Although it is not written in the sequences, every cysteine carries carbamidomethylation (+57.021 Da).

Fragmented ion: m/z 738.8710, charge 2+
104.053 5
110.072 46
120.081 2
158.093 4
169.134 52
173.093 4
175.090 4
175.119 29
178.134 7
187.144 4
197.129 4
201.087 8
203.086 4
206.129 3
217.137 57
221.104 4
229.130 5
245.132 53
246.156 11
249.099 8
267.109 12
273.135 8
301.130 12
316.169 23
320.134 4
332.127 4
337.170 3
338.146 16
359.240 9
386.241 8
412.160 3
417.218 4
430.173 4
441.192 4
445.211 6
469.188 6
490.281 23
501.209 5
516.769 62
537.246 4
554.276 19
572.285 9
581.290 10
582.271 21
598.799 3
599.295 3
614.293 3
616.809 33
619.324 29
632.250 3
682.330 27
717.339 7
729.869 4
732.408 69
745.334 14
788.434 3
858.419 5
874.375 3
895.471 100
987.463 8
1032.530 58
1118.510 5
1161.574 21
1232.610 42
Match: LMAEHYLEMLAR [99%]
Molecular formula: C65H105N17O18S2; Precursor mass error: +0.6 ppm; Share of listed intensity explained: 89%; Source protein: NAD-dependent epimerase/dehydratase (Pden_3553, A1B7X9); Species: Paracoccus denitrificans
Identified fragments:
175.119  y_1
246.156  y_2
359.240  y_3
490.281  y_4
619.324  y_5
732.408  y_6
895.471  y_7
1032.530  y_8
516.769  y_8++
1161.574  y_9
581.290  y_9++
1232.610  y_10
616.809  y_10++
682.330  y_11++
245.132  b_2
316.169  b_3
445.211  b_4
582.271  b_5
745.334  b_6
858.419  b_7
987.463  b_8
1118.510  b_9
158.093  y_1-NH3
229.130  y_2-NH3
572.285  y_9-H2O++
217.137  a_2
417.218  a_4
554.276  a_5
717.339  a_6
729.869  precursor-H2O++
173.093  int AE-CO
175.090  int MA-CO
201.087  int AE
203.086  int MA
249.099  int EH-H2O
267.109  int EH
273.135  int HY-CO
301.130  int HY
320.134  int AEH-H2O
332.127  int MAE
338.146  int AEH
412.160  int EHY-H2O
430.173  int EHY
469.188  int MAEH
501.209  int AEHY
104.053  imm M
110.072  imm H

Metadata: The sample was taken from Paracoccus denitrificans PD1222. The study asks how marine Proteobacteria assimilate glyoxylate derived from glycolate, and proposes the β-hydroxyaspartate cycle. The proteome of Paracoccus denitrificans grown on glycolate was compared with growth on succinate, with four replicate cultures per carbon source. Sample details: strain: PD1222; material: cells; time: mid-exponential phase; extract: SDS lysate, tryptic peptides (SP3). Proteins were digested with trypsin. Note that the instrument was Q Exactive.